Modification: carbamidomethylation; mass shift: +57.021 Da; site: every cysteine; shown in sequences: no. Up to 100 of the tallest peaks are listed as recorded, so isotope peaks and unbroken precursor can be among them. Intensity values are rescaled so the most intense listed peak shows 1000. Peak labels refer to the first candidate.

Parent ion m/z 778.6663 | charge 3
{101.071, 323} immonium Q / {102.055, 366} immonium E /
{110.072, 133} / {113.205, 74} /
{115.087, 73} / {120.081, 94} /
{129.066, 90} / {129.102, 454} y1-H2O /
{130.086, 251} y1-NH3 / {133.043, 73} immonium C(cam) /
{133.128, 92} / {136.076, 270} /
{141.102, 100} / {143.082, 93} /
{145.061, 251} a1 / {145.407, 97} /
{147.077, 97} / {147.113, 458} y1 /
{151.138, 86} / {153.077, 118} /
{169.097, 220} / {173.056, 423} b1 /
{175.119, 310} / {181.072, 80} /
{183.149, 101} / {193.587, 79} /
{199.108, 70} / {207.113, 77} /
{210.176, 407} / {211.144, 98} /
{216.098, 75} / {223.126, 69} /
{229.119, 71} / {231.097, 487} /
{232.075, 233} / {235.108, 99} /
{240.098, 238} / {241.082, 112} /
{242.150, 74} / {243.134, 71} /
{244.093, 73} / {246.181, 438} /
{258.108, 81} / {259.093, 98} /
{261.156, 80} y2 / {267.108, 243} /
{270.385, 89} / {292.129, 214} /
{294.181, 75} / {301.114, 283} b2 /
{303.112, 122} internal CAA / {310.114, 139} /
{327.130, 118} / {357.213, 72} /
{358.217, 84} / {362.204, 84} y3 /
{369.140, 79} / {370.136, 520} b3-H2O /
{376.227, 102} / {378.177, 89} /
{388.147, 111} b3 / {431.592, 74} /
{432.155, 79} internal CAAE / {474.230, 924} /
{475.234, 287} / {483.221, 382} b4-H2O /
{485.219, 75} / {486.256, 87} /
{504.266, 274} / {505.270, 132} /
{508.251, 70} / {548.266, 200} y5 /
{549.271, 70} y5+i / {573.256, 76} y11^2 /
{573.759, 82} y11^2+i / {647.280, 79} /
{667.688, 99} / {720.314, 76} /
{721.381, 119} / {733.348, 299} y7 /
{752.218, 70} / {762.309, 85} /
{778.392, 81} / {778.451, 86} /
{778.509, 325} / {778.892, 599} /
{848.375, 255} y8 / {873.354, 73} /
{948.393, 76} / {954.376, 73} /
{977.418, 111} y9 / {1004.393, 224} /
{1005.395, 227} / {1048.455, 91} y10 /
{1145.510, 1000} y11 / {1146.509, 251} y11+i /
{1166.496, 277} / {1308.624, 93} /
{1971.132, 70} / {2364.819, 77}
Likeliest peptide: (carb)-EQSICAAEEQPAEDGQGETNK
ID confidence: very high
Modifications: carbamylation on the N-terminus | Precursor error: +2.4 ppm | Species: Homo sapiens | Neutral mass: 2332.977 Da | Order not shown by the fragments: I4-Q10, G15-Q16, G17-E18

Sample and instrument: Species: Homo sapiens. The study maps site-specific nuclear protein phosphorylation in resting T lymphocytes and in T lymphocytes stimulated with IL-2 for five minutes. SILAC labelling mixes both states in every run, and phosphopeptides were enriched with TiO2. The experiment was done in three biological replicates, each fractionated into several runs. Recorded for this sample: material: T lymphocyte nuclei; silac mix: resting vs IL-2 stimulated 5 min. Proteolysis was carried out with trypsin. The fragments were produced by HCD.